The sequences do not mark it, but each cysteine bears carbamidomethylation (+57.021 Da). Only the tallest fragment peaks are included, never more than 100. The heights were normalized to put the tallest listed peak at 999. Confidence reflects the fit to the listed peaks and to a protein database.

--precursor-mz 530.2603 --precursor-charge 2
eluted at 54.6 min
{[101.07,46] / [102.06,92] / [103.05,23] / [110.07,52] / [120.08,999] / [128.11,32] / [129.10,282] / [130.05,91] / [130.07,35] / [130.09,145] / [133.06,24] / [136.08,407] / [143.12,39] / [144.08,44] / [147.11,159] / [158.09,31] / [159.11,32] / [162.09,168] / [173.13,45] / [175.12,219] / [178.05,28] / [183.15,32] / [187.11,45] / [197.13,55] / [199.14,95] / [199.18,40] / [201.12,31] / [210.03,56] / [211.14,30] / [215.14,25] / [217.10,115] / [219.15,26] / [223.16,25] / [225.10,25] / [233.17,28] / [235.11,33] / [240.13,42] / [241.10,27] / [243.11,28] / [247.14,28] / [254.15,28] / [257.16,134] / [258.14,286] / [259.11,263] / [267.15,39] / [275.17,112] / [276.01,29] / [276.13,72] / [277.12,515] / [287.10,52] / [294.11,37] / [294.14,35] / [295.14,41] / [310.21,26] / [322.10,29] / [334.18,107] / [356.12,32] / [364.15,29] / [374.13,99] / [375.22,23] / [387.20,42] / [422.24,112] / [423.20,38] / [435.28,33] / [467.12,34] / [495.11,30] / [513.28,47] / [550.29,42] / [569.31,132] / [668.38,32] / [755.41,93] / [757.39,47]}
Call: [Acetyl]-DFSVFFQK (99%)
Mods: acetylation on the N-terminus
Molecular formula: C52H70N10O14
Backbone bonds with an ion: 6 of 7
Protein match: Mitochondrial proton/calcium exchanger protein (LETM1, O95202)
Position in protein: 285-292
Explained peaks: 147.11 y1 | 275.17 y2 | 422.24 y3 | 569.31 y4 | 668.38 y5 | 755.41 y6 | 129.10 y1-H2O | 130.09 y1-NH3 | 257.16 y2-H2O | 258.14 y2-NH3 | 287.10 b2-H2O | 374.13 b3-H2O | 130.05 a1 | 277.12 a2 | 364.15 a3 | 159.11 int SV-CO | 187.11 int SV | 217.10 int FS-H2O | 219.15 int VF-CO | 235.11 int FS | 247.14 int VF | 267.15 int FF-CO | 276.13 int FQ | 295.14 int FF | 334.18 int FSV | 423.20 int FFQ | 101.07 imm Q | 120.08 imm F

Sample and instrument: Material from Homo sapiens was analysed. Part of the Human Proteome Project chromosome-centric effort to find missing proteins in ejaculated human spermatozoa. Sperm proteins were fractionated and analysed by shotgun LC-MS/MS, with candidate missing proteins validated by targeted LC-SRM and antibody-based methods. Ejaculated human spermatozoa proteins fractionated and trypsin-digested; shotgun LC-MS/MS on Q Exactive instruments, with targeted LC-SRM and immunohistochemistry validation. Experimental condition: material: ejaculated spermatozoa. Peptides were generated by digestion with trypsin. Ion dissociation was performed by HCD.